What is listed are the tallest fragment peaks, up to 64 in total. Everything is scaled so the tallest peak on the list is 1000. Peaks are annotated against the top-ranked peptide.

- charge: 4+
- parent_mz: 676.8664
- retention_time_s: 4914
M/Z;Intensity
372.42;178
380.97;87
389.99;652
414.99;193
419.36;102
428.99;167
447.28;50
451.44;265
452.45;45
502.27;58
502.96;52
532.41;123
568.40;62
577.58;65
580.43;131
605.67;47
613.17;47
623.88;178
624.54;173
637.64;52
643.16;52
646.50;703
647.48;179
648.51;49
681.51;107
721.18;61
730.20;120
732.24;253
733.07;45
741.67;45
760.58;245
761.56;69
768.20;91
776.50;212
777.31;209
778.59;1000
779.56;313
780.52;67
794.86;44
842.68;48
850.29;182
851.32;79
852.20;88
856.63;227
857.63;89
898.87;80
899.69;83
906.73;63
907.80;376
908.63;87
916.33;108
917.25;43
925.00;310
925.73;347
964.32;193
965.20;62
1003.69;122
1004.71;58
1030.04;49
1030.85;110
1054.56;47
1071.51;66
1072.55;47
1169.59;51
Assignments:
451.44	y1
580.43	y2
681.51	y3
778.59	y4
389.99	y4++
577.58	y7++
730.20	y10++
925.00	y13++
1030.04	y15++
419.36	b1
532.41	b2
646.50	b3
372.42	b4++
856.63	b5
428.99	b5++
1003.69	b6
776.50	b11++
850.29	b12++
907.80	b13++
964.32	b14++
760.58	y4-H2O
842.68	y12-H2O++
452.45	y1 iso1
647.48	b3 iso1
779.56	y4 iso1
857.63	b5 iso1
1004.71	b6 iso1
Hits:
#1 [+304.2054]-NLNPIFNESFAFDIPTEK[+304.2054] 0.99
Precursor error: -0.2 ppm; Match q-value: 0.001; Source protein: Synaptotagmin-7 (Syt7, Q62747); Observed mass: 2703.436 Da

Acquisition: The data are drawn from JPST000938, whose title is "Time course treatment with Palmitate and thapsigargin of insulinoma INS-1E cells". The sample under study is from Rattus rattus. The sample: material: INS-1E insulinoma cells; strain: INS-1E. Protein digestion was performed with trypsin. Data were collected with CID fragmentation on LTQ Orbitrap Velos. Low-resolution MS/MS; allow 0.5 m/z on fragment masses.